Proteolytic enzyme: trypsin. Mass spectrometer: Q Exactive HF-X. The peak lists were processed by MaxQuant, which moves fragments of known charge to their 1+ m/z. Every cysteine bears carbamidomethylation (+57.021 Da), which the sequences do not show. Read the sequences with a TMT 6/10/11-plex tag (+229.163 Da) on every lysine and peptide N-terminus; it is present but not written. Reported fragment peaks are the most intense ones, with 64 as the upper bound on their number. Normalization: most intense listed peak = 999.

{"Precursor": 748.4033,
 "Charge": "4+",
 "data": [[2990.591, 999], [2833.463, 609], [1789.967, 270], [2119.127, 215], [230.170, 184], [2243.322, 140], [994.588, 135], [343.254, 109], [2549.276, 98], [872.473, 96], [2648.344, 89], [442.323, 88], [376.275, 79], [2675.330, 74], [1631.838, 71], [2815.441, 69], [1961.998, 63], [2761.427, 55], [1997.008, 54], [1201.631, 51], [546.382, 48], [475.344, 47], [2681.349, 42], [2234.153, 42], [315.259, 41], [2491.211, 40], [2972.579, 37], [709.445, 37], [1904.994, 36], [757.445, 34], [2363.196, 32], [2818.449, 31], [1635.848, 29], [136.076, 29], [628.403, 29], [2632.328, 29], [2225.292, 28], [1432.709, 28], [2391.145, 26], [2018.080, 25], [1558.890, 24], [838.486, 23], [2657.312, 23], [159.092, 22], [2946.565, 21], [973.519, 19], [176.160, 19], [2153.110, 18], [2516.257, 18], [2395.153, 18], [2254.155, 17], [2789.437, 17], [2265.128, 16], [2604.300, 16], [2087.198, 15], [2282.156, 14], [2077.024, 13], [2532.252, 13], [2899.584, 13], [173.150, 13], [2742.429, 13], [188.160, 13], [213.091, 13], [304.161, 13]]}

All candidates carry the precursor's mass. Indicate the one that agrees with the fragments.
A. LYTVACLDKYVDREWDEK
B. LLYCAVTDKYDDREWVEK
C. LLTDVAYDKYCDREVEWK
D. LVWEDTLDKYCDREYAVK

Chosen: D (LVWEDTLDKYCDREYAVK). The matched b and y ions number 3 for A, 3 for B, 3 for C and 27 for D.

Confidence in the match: 99%
Annotation: 136.076: Y immonium, 159.092: W immonium, 230.170: tag ion, 315.259: a1+, 343.254: b1+, 376.275: y1+, 442.323: b2+, 475.344: y2+, 546.382: y3+, 628.403: b3+, 709.445: y4+, 757.445: b4+, 838.486: y5+, 872.473: b5+, 973.519: b6+, 994.588: y6+, 1201.631: b8+, 1432.709: y9+, 1558.890: b9+, 1789.967: y10+, 1904.994: y11+, 1997.008: b12+, 2018.080: y12+, 2119.127: y13+, 2153.110: b13+, 2234.153: y14+, 2254.155: a14+, 2265.128: b14-NH3+, 2282.156: b14+, 2363.196: y15+, 2516.257: b16+, 2532.252: y16-NH3+, 2549.276: y16+, 2648.344: y17+, 2990.591: precursor+